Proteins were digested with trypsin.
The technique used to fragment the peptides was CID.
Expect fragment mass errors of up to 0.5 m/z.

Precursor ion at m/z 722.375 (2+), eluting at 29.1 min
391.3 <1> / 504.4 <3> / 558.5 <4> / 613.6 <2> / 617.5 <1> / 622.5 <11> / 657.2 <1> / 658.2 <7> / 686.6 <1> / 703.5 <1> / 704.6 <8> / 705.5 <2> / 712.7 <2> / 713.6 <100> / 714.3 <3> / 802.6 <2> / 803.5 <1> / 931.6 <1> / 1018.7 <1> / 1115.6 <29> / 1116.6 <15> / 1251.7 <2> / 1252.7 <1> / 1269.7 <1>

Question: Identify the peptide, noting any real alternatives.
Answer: EAKPSENAILTDR (confidence 99%)

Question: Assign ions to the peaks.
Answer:
391.3	y3
504.4	y4
558.5	y10(2+)
617.5	y5
622.5	y11(2+)
658.2	y12(2+)
713.6	p-18(2+)
1115.6	y10
1116.6	y10+i
1251.7	b12-18
1269.7	b12

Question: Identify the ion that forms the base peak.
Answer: At m/z 713.6 the ion is p-18(2+), which denotes the whole peptide after loss of water.